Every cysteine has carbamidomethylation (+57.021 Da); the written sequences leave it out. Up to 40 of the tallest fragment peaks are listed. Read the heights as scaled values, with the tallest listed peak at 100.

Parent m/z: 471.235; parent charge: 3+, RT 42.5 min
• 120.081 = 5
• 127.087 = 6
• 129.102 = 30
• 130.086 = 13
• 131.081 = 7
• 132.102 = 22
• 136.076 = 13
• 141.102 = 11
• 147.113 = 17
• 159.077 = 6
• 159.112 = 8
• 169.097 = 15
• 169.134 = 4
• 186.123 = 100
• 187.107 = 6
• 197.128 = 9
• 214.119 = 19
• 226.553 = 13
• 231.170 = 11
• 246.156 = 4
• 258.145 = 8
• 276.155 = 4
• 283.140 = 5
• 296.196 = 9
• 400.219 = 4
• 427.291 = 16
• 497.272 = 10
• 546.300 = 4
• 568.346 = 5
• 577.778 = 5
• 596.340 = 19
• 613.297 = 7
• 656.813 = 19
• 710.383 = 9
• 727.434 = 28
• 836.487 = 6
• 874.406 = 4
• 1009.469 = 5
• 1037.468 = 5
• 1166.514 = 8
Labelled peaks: y1-H2O at 129.102; y1-NH3 at 130.086; imm. Y at 136.076; y1 at 147.113; a2 at 159.112; b2-H2O at 169.097; b2 at 187.107; b3 at 258.145; y2 at 276.155; y9^2 at 577.778; y10^2 at 613.297; y11^2 at 656.813
Proposed sequence: VSAEGLREMYEK
Probability correct: 90%
PTMs: none | Formula: C60H98N16O21S | Share of listed intensity explained: 29% | Bonds covered: 5 of 11 | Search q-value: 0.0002 | Protein's organism: Fervidobacterium pennivorans | Observed mass: 1410.683 Da | Residues whose order the peaks leave open: E4-Y10

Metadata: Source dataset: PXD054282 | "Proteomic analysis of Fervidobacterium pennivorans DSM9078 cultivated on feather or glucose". The sample was obtained from Fervidobacterium pennivorans DSM 9078. Recorded for this sample: strain: DSM 9078; genome: CP003260. Digestion was done with trypsin. Mass spectrometer: Orbitrap Exploris 480.